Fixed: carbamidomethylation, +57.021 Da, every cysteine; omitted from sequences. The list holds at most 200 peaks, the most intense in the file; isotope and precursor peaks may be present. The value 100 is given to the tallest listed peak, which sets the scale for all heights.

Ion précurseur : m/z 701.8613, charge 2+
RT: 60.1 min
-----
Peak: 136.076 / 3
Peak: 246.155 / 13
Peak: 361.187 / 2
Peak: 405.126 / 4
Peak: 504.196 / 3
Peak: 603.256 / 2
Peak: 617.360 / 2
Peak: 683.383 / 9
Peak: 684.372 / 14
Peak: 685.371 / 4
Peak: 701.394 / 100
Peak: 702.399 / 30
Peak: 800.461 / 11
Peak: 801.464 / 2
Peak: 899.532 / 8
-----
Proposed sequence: DSSDVVVQVLDAR
Posterior probability: 0.90
Formula: C58H99N17O23; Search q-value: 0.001; Protein: Nucleolar GTP-binding protein 2 (GNL2, Q13823); Protein positions: 215-227; Organism: Homo sapiens; Peptide ends: one end was not made by the enzyme
Peak labels:
* 246.155 = y2
* 361.187 = y3
* 800.461 = y7
* 899.532 = y8
* 405.126 = b4
* 504.196 = b5
* 603.256 = b6
* 683.383 = y6-H2O
* 684.372 = y6-NH3
* 685.371 = y6-NH3 isotope
* 801.464 = y7 isotope

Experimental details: Taxon: Homo sapiens. Experimental condition: material: cell lysate affinity pull-down. enzyme=trypsin. The instrument in this experiment was Q Exactive Plus; ions were fragmented by HCD.